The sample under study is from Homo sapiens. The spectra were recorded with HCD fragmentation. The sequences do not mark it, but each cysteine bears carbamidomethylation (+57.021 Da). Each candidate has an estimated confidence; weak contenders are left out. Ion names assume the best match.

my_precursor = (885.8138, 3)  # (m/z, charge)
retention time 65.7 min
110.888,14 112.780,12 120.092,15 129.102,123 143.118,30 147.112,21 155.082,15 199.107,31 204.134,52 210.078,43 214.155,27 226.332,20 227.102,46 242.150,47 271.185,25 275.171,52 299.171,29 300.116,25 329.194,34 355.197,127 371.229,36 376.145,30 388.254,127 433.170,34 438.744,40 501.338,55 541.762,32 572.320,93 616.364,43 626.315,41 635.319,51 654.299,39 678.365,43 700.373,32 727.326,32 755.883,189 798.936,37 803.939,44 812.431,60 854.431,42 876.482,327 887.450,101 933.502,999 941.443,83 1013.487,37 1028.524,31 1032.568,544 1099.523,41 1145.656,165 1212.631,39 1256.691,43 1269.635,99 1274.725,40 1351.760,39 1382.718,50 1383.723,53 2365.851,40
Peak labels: [(147.11, "y1 +K"), (204.13, "y2 +G"), (275.17, "y3 +A"), (388.25, "y4 +L"), (501.34, "y5 +I"), (616.36, "y6 +D"), (876.48, "y8 +PY"), (438.74, "y8^2"), (933.50, "y9 +G"), (1032.57, "y10 +V"), (1145.66, "y11 +L"), (227.10, "b2 +PE"), (355.20, "b3 +K"), (654.30, "b6 +PSD"), (854.43, "b8 +SL"), (941.44, "b9 +S"), (1099.52, "b11 +AS"), (1269.64, "b13 +LG"), (635.32, "b13^2"), (1382.72, "b14 +L"), (755.88, "b15^2 +Q"), (812.43, "b16^2 +L"), (129.10, "y1-H2O"), (371.23, "y4-NH3"), (1256.69, "y12-NH3"), (626.32, "b13-H2O^2"), (199.11, "a2"), (155.08, "internal GP"), (214.16, "internal LQ-CO"), (242.15, "internal LQ"), (299.17, "internal GLQ"), (300.12, "internal PSD"), (433.17, "internal GPYD"), (1383.72, "b14 isotope")]
Sequences that fit: {"PEKPSDSLSASLGLQLVGPYDILAGK": "99%"}
Chemical formula: C119H195N29O39
Explained intensity: 81%
Backbone bonds with an ion: 18 of 25
Taxon: Homo sapiens
Neutral mass: 2654.420 Da